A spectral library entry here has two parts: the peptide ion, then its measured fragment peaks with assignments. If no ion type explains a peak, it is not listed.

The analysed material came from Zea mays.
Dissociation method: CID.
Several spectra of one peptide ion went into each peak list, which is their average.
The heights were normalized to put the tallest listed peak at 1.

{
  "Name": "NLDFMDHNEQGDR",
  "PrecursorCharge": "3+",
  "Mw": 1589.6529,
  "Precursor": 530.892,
  "mz_array": [200.135, 325.147, 347.160, 428.181, 428.679, 475.216, 485.691, 551.215, 604.259, 616.229, 624.747, 673.249, 673.749, 682.259, 701.266, 718.302, 729.788, 838.344, 855.358, 970.385, 971.374],
  "intensity_array": [0.09, 0.04, 0.04, 0.10, 0.10, 0.33, 0.06, 0.10, 0.31, 0.11, 0.57, 0.14, 0.15, 1.00, 0.05, 0.30, 0.06, 0.04, 0.31, 0.23, 0.22],
  "ann": ["a2", "b3-H2O", "y3", "y7++", "y7++ isotope", "y4", "y8++", "y9++", "y5", "y10-NH3++", "y10++", "y11-H2O++", "y11-NH3++", "y11++", "y6-NH3", "y6", "y12-H2O++", "y7-NH3", "y7", "y8", "y8 isotope"]
}
Probability: 99%

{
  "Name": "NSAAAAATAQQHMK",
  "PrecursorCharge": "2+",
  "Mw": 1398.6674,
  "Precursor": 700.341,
  "mz_array": [273.114, 326.138, 327.125, 344.151, 397.177, 398.156, 415.190, 415.211, 469.202, 470.197, 486.220, 540.233, 543.264, 557.266, 564.273, 599.794, 640.295, 654.298, 671.321, 691.321, 691.821, 742.355, 843.402, 914.438, 967.453, 1038.509, 1056.513, 1127.550, 1198.582],
  "intensity_array": [0.29, 0.16, 0.11, 0.34, 0.15, 0.13, 0.24, 0.14, 0.09, 0.06, 0.20, 0.12, 0.16, 0.08, 0.05, 0.19, 0.06, 0.07, 0.17, 0.05, 0.15, 0.40, 0.65, 1.00, 0.12, 0.07, 0.69, 0.32, 0.10],
  "ann": ["b3", "b4-H2O", "b4-NH3", "b4", "b5-H2O", "b5-NH3", "b5", "y3", "b6-NH3", "b6-NH3 isotope", "b6", "b7-NH3", "y4", "b7", "y11++", "y12++", "b8-H2O", "y5-NH3", "y5", "p-H2O++", "p-NH3++", "y6", "y7", "y8", "b11-H2O", "y10-H2O", "y10", "y11", "y12"]
}
Probability: 99%

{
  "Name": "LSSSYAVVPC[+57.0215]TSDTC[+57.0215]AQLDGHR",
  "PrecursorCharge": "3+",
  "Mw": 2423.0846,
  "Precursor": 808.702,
  "mz_array": [369.191, 375.180, 409.164, 510.246, 520.235, 538.242, 581.285, 591.268, 597.300, 609.277, 680.356, 690.333, 708.345, 725.360, 789.404, 796.398, 803.025, 858.863, 908.395, 943.916, 1025.443, 1057.469, 1112.478, 1155.992],
  "intensity_array": [0.08, 0.08, 0.10, 0.14, 0.17, 0.13, 0.13, 0.11, 0.14, 0.30, 0.12, 0.16, 0.44, 0.10, 0.19, 0.09, 0.15, 1.00, 0.50, 0.68, 0.22, 0.06, 0.17, 0.14],
  "ann": ["y3", "b4", "int(SSYA)", "a5", "b5-H2O", "b5", "a6", "b6-H2O", "y5", "b6", "a7", "b7-H2O", "b7", "y6", "b8-H2O", "y7", "p-NH3+++", "y15++", "y16++", "y17++", "y18++", "y9", "y20++", "y21++"]
}
Probability: 99%